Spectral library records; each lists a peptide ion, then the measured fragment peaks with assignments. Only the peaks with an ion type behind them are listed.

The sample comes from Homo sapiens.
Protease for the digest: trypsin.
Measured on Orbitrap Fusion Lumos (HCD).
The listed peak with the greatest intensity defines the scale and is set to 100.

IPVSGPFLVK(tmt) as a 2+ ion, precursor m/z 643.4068
169.134 52 internal-PV-CO
183.149 25 a2
197.128 23 internal-PV
211.144 35 b2
217.134 11 internal-PF-CO
230.170 29 intact tag
245.129 10 internal-PF
266.150 7 internal-PVS-H2O
284.161 21 internal-PVS
292.202 6 b3-H2O
302.151 7 internal-GPF
310.213 7 b3
341.183 14 internal-PVSG
358.214 7 internal-PFL
376.277 82 y1
389.183 6 internal-SGPF
397.246 8 b4
416.780 10 y5 2+
475.345 82 y2
577.864 6 y9-H2O 2+
586.867 19 y9 2+
588.429 51 y3
735.496 23 y4
832.550 59 y5
889.570 47 y6
976.603 100 y7
1075.670 28 y8
Probability: 99%